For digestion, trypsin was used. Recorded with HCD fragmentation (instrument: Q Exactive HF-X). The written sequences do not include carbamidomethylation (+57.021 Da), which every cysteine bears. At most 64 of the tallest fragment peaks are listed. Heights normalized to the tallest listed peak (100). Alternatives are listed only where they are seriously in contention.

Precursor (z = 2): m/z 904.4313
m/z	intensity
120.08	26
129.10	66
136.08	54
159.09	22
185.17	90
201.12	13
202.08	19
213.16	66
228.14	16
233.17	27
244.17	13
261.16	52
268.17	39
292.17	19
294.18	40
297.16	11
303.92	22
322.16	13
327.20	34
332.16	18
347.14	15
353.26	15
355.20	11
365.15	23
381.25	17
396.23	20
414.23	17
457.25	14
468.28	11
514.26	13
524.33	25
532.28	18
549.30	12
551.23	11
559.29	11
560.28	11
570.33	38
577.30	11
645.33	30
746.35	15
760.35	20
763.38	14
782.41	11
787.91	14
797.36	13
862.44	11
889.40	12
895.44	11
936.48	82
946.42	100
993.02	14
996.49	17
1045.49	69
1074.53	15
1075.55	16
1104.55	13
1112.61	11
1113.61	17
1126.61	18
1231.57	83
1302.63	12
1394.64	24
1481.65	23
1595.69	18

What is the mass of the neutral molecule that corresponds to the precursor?
In daltons, 1806.848, from (m/z − 1.00728) × 2.

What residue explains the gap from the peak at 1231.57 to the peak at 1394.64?
The gap is 163.07, which matches tyrosine (Y), residue mass 163.06.

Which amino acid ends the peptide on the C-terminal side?
F (phenylalanine).

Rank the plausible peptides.
VLNSYWVGEDSTYKF
Certainty: very strong, 99%

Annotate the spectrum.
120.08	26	imm F
129.10	66	?
136.08	54	imm Y
159.09	22	imm W
185.17	90	a2
201.12	13	?
202.08	19	internal-NS
213.16	66	b2
228.14	16	internal-LN
233.17	27	?
244.17	13	?
261.16	52	?
268.17	39	?
292.17	19	internal-YK
294.18	40	y2
297.16	11	?
303.92	22	?
322.16	13	?
327.20	34	b3
332.16	18	?
347.14	15	internal-NSY-H2O
353.26	15	?
355.20	11	?
365.15	23	internal-NSY
381.25	17	?
396.23	20	b4-H2O
414.23	17	b4
457.25	14	y3
468.28	11	?
514.26	13	?
524.33	25	?
532.28	18	?
549.30	12	a5
551.23	11	internal-NSYW
559.29	11	b5-H2O
560.28	11	b5-NH3
570.33	38	?
577.30	11	b5
645.33	30	y5
746.35	15	b6-NH3
760.35	20	y6
763.38	14	b6
782.41	11	?
787.91	14	?
797.36	13	?
862.44	11	b7
889.40	12	y7
895.44	11	parent-H2O++
936.48	82	?
946.42	100	y8
993.02	14	?
996.49	17	?
1045.49	69	y9
1074.53	15	?
1075.55	16	?
1104.55	13	?
1112.61	11	?
1113.61	17	?
1126.61	18	?
1231.57	83	y10
1302.63	12	?
1394.64	24	y11
1481.65	23	y12
1595.69	18	y13